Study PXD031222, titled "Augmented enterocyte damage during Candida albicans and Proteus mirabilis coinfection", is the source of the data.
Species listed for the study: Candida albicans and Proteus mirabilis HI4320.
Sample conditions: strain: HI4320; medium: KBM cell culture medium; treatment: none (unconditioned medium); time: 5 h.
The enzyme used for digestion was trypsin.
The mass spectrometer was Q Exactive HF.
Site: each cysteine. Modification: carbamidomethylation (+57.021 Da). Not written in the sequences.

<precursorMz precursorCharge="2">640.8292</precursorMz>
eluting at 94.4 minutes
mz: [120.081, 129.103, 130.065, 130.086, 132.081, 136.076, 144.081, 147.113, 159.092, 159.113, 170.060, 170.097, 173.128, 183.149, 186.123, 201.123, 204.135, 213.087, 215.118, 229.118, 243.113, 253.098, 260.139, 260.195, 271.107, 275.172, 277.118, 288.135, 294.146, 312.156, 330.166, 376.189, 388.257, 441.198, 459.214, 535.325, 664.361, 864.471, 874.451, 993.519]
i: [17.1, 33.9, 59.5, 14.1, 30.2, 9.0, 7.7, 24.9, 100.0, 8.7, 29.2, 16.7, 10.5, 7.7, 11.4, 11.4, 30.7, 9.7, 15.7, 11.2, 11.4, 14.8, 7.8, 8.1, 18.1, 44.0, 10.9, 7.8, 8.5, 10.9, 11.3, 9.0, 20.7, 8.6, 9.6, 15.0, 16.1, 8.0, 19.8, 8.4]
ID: WTETVEFIAGK [0.99]
Modified residues: none
Monoisotopic mass: 1279.6449 Da
Mass error: -0.8 ppm
Bond coverage: 7 of 10
Protein's organism: Proteus mirabilis
Neutral mass: 1279.644 Da
Marked peaks:
* 120.081 = imm F
* 129.103 = y1-H2O
* 130.086 = y1-NH3
* 147.113 = y1
* 159.092 = imm W
* 173.128 = int TV-CO
* 186.123 = y2-H2O
* 201.123 = int TV
* 204.135 = y2
* 229.118 = int VE
* 260.139 = a2
* 275.172 = y3
* 277.118 = int EF
* 288.135 = b2
* 312.156 = int ETV-H2O
* 330.166 = int ETV
* 376.189 = int VEF
* 388.257 = y4
* 535.325 = y5
* 664.361 = y6
* 993.519 = y9